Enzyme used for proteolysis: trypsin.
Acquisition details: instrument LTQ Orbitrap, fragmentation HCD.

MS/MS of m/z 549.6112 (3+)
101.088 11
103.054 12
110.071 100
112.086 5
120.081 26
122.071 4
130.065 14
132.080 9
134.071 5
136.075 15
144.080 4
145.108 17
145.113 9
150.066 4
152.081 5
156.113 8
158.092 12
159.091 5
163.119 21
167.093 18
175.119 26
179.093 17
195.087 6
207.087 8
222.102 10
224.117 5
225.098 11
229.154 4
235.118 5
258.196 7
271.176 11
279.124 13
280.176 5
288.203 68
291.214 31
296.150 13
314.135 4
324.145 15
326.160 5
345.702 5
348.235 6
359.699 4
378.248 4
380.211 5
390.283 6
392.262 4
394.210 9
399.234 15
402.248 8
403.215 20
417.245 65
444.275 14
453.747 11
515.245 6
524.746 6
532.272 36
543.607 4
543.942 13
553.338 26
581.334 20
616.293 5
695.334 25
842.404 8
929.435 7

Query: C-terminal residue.
Arginine, symbol R.

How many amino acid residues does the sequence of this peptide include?
11 amino acid residues.

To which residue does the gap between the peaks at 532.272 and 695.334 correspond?
With a residue mass of 163.063, tyrosine (Y) matches the gap of 163.062.

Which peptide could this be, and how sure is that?
[iTRAQ4plex]-IWHHSFYN[Deamidated]ELR, high

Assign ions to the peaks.
y1 175.119
y2 288.203
y3 417.245
y4 532.272
y5 695.334
y6 842.404
y7 929.435
b1 258.196
b2 444.275
b3 581.334
b4^2+ 359.699
b5^2+ 403.215
y1-NH3 158.092
y2-NH3 271.176
y3-H2O 399.234
y4-NH3 515.245
y8-H2O^2+ 524.746
b5-H2O^2+ 394.210
a3 553.338
precursor-H2O^3+ 543.607
HS-H2O internal 207.087
HS internal 225.098
WH-CO internal 296.150
WH internal 324.145
imm. H 110.071
imm. R-NH3 112.086
imm. F 120.081
imm. Y 136.075
imm. W 159.091
intact tag 145.108

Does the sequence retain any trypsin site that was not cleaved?
None present.

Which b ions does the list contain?
b1, b2, b3, b4 and b5.